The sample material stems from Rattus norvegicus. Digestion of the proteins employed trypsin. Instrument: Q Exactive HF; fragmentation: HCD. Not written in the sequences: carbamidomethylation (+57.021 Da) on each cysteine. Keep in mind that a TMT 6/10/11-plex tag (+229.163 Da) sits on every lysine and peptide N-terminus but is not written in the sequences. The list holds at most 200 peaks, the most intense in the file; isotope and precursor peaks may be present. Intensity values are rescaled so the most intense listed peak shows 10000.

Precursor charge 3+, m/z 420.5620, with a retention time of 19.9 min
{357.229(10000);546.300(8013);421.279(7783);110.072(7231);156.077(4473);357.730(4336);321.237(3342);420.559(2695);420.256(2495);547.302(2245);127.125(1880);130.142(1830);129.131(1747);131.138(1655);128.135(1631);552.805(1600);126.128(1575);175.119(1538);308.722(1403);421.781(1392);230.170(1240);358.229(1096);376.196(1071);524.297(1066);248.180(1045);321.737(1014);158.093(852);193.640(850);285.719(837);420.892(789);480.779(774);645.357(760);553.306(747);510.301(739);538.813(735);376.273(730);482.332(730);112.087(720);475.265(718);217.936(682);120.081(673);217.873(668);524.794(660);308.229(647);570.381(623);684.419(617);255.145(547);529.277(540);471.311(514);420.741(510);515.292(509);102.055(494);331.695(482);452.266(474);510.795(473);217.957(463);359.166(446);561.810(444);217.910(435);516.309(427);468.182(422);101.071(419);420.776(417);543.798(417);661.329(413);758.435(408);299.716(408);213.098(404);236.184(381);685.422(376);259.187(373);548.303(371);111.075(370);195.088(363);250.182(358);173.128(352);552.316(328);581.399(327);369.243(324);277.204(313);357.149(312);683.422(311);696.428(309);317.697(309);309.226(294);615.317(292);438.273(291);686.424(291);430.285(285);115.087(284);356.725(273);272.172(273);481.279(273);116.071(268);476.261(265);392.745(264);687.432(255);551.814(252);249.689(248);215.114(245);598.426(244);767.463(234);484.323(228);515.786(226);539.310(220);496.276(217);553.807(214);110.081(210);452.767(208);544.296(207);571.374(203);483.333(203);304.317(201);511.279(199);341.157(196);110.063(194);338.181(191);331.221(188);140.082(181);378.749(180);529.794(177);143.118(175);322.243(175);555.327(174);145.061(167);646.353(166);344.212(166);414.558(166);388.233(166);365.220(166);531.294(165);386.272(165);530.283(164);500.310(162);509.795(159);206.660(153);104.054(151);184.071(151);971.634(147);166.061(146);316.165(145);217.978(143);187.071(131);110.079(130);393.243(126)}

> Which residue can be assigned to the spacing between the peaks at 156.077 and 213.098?
Gap 57.021: glycine (G), residue mass 57.021.

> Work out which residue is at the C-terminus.
Histidine (H)

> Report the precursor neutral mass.
1258.664 Da, i.e. (m/z − 1.00728) × 3.

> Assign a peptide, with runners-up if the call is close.
RFELQGSGH, 99%

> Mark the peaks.
101.071 (imm. Q), 102.055 (imm. E), 110.072 (imm. H), 111.075 (imm. H M+1), 112.087 (imm. R-NH3), 120.081 (imm. F), 126.128 (tag reporter), 127.125 (tag reporter), 128.135 (tag reporter), 129.131 (tag reporter), 130.142 (tag reporter), 131.138 (tag reporter), 156.077 (y1), 193.640 (b1++), 195.088 (y2-H2O), 213.098 (y2), 230.170 (tag ion), 331.695 (b3++), 357.149 (y4), 386.272 (b1), 388.233 (b4++), 414.558 (precursor-H2O+++), 420.559 (precursor+++), 420.892 (precursor+++ M+1), 452.266 (b5++), 452.767 (b5++ M+1), 468.182 (y5-NH3), 480.779 (b6++), 481.279 (b6++ M+1), 515.292 (b7-H2O++), 515.786 (b7-NH3++), 516.309 (b2-NH3), 524.297 (b7++), 524.794 (b7++ M+1), 543.798 (b8-H2O++), 544.296 (b8-H2O++ M+1), 552.805 (b8++), 553.306 (b8++ M+1), 553.807 (b8++ M+2), 645.357 (b3-NH3), 758.435 (b4-NH3)

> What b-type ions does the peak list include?
b1, b3, b4, b5, b6, b7 and b8.